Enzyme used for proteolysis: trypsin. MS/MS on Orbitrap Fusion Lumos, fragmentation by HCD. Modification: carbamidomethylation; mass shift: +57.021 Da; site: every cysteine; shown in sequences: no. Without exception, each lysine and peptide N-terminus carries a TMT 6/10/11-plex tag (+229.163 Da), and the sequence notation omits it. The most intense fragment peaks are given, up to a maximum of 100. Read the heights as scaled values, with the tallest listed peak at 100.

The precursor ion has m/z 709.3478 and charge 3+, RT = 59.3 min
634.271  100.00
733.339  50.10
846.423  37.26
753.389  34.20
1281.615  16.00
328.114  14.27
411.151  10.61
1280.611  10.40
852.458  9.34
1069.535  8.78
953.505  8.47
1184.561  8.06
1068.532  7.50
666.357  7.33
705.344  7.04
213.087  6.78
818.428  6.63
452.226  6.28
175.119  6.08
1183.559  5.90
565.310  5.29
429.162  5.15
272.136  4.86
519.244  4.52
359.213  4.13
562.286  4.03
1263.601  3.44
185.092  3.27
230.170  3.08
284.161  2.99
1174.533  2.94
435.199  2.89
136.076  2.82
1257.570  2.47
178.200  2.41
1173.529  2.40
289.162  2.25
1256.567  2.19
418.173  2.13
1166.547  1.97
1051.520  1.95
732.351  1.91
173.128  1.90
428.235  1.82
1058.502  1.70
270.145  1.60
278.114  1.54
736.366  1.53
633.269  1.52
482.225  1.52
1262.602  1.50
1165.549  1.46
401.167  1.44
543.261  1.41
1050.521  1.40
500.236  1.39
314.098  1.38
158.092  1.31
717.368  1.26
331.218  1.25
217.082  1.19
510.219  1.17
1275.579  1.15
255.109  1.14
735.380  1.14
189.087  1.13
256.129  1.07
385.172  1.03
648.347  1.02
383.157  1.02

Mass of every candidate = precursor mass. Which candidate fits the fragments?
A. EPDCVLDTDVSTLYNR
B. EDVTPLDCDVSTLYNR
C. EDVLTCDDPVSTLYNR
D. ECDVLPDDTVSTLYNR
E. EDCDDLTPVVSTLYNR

Answer: D, ECDVLPDDTVSTLYNR. Matched fragment ions of the b and y series: 11 for A, 8 for B, 8 for C, 18 for D and 9 for E.

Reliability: 0.99
Identified fragments: Y immonium at 136.076, y1-NH3 at 158.092, y1 at 175.119, int. PD-CO at 185.092, int. ST at 189.087, int. PD at 213.087, int. DT at 217.082, whole tag at 230.170, y2-NH3 at 272.136, int. YN at 278.114, y2 at 289.162, int. PDD at 328.114, a1 at 331.218, b1 at 359.213, int. PDDT at 429.162, y3-NH3 at 435.199, y3 at 452.226, b2 at 519.244, y4 at 565.310, b3 at 634.271, y5-H2O at 648.347, y5 at 666.357, a4 at 705.344, b4 at 733.339, y6-H2O at 735.380, y6-NH3 at 736.366, y6 at 753.389, a5 at 818.428, b5 at 846.423, y7 at 852.458, y8 at 953.505, y9-H2O at 1050.521, b7 at 1058.502, y9 at 1068.532, y9 isotope at 1069.535, y10-H2O at 1165.549, y10-H2O isotope at 1166.547, b8 at 1173.529, b8 isotope at 1174.533, y10 at 1183.559, y10 isotope at 1184.561, b9-H2O at 1256.567, b9-H2O isotope at 1257.570, y11-H2O at 1262.602, y11 at 1280.611, y11 isotope at 1281.615